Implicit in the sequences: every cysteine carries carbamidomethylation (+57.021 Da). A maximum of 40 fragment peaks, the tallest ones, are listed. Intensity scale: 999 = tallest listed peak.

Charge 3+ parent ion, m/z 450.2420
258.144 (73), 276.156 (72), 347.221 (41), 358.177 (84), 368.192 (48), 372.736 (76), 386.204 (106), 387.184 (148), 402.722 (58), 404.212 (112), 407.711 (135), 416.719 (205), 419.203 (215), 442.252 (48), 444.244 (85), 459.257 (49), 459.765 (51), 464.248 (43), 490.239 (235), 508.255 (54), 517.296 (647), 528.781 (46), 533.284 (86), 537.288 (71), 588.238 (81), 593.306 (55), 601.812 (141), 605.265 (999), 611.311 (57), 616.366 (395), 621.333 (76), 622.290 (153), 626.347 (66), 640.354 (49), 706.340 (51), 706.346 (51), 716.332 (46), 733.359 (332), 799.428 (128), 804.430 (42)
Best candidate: RFDADKVLQEK, probability 99%
Calculated monoisotopic mass: 1347.7147 Da; Share of listed intensity explained: 78%; Bonds covered: 8 of 10; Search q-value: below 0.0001; Measured neutral mass: 1347.704 Da
Explained peaks:
* 258.144 = y2-H2O
* 276.156 = y2
* 358.177 = b6-H2O²⁺
* 372.736 = y6²⁺
* 386.204 = y3-H2O
* 387.184 = y3-NH3
* 404.212 = y3
* 407.711 = b7-H2O²⁺
* 416.719 = b7²⁺
* 419.203 = b3
* 444.244 = prec-H2O³⁺
* 490.239 = b4
* 517.296 = y4
* 528.781 = b9-NH3²⁺
* 537.288 = b9²⁺
* 588.238 = b5-NH3
* 601.812 = b10²⁺
* 605.265 = b5
* 616.366 = y5
* 716.332 = b6-NH3
* 733.359 = b6

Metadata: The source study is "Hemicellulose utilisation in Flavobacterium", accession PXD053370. The origin of the sample is Flavobacterium sp. F52. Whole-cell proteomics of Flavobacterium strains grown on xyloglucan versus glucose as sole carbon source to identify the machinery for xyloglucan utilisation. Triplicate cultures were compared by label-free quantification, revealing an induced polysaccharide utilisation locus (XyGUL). Sample conditions: material: whole cells; medium: minimal A medium with glucose. Peptides were produced with trypsin as the protease. The data come from Orbitrap Fusion.